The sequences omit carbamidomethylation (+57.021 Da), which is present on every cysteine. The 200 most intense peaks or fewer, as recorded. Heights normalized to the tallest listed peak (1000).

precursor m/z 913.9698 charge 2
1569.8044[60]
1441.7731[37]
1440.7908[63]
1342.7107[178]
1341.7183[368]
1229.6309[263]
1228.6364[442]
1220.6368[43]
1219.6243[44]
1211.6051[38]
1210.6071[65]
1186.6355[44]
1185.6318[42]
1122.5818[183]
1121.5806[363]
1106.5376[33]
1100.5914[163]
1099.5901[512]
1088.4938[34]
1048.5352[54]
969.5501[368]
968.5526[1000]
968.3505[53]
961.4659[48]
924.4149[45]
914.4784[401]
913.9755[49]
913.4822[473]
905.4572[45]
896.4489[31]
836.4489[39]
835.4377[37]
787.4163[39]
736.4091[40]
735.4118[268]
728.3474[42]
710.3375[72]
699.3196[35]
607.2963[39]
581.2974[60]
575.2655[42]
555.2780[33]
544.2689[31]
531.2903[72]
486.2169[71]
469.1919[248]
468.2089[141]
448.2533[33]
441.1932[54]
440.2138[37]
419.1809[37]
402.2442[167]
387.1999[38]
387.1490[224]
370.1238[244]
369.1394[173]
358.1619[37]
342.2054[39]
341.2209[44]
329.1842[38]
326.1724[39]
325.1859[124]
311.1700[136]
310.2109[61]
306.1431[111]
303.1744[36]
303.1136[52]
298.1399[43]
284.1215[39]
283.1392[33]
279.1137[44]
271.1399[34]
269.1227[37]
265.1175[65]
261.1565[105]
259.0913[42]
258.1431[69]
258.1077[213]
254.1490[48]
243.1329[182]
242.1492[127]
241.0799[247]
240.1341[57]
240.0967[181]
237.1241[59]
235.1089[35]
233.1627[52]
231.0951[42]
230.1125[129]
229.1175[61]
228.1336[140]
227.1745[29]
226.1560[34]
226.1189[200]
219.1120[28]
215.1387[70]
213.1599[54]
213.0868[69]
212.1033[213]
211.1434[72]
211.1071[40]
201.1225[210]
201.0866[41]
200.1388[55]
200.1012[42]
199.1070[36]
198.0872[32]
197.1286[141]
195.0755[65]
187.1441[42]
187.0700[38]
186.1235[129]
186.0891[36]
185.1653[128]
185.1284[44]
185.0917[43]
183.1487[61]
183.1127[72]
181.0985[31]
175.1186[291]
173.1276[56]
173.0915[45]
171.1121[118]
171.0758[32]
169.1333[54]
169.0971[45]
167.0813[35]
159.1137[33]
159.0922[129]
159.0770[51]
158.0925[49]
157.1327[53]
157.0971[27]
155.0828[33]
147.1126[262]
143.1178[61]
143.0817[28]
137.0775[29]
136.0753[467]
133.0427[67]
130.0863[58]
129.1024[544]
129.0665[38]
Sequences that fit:
1. QEEVLEMPNLIEVQR | 99%
Modified residues: none
Calculated monoisotopic mass: 1825.9244 Da
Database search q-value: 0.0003
Order taken from the database: Q1-E2, P8-I11
Fragment assignments:
| m/z | ion |
|---|---|
| 158.0925 | y1-NH3 |
| 175.1186 | y1 |
| 185.1653 | internal-VL-CO |
| 200.1388 | internal-NL-CO |
| 201.1225 | internal-EV-CO |
| 211.1071 | internal-EV-H2O |
| 212.1033 | internal-PN |
| 213.1599 | internal-VL |
| 215.1387 | internal-LE-CO |
| 227.1745 | internal-LI |
| 228.1336 | internal-NL |
| 229.1175 | internal-EV |
| 230.1125 | a2 |
| 231.0951 | internal-EE-CO |
| 240.0967 | b2-H2O |
| 241.0799 | b2-NH3 |
| 243.1329 | internal-LE |
| 258.1077 | b2 |
| 259.0913 | internal-EE |
| 303.1744 | y2 |
| 325.1859 | internal-PNL |
| 358.1619 | internal-EEV |
| 369.1394 | b3-H2O |
| 370.1238 | b3-NH3 |
| 387.1490 | b3 |
| 402.2442 | y3 |
| 468.2089 | b4-H2O |
| 469.1919 | b4-NH3 |
| 486.2169 | b4 |
| 531.2903 | y4 |
| 581.2974 | b5-H2O |
| 710.3375 | b6-H2O |
| 728.3474 | b6 |
| 905.4572 | precursor-NH3 2+ |
| 968.5526 | y8 |
| 969.5501 | y8 isotope |
| 1099.5901 | y9 |
| 1100.5914 | y9 isotope |
| 1210.6071 | y10-H2O |
| 1211.6051 | y10-H2O isotope |
| 1228.6364 | y10 |
| 1229.6309 | y10 isotope |
| 1341.7183 | y11 |
| 1342.7107 | y11 isotope |
| 1440.7908 | y12 |
| 1569.8044 | y13 |

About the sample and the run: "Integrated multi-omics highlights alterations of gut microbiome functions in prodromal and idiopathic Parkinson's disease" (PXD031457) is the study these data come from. Experimental condition: organism: human gut metagenome; material: feces. enzyme=trypsin. The peptides were measured on Q Exactive HF.